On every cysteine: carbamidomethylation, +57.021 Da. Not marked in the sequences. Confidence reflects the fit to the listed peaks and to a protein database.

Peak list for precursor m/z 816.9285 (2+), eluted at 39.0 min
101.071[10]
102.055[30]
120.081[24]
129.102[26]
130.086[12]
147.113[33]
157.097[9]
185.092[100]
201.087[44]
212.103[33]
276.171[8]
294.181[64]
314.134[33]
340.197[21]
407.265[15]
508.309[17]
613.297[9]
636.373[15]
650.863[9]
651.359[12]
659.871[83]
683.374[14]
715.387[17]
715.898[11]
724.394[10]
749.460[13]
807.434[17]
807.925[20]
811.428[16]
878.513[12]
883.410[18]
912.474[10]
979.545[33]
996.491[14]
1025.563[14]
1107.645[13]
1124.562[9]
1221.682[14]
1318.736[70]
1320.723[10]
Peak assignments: 147.113 -> y1 | 294.181 -> y2 | 407.265 -> y3 | 508.309 -> y4 | 636.373 -> y5 | 749.460 -> y6 | 979.545 -> y8 | 1107.645 -> y9 | 1221.682 -> y10 | 1318.736 -> y11 | 659.871 -> y11^2+ | 724.394 -> y12^2+ | 129.102 -> y1-H2O | 130.086 -> y1-NH3 | 276.171 -> y2-H2O | 650.863 -> y11-H2O^2+ | 651.359 -> y11-NH3^2+ | 715.387 -> y12-H2O^2+ | 807.925 -> p-H2O^2+ | 201.087 -> internal AE | 212.103 -> internal PN | 340.197 -> internal PNK | 683.374 -> internal PNKTEI | 101.071 -> Q immonium | 102.055 -> E immonium | 120.081 -> F immonium
What it could be: {"(carb)-AAEPNKTEIQTLFK": "99%"}
Chemical formula: C72H117N19O24
Theoretical neutral mass: 1631.8519 Da
Error: -5.8 ppm
Intensity explained: 70%
Backbone bonds with an ion: 11 of 13
Protein's organism: Homo sapiens
Order not fixed by the main ion series: A1-A2, T7-E8

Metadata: This one is from Homo sapiens. The digesting enzyme was trypsin. Fragmentation was done with HCD.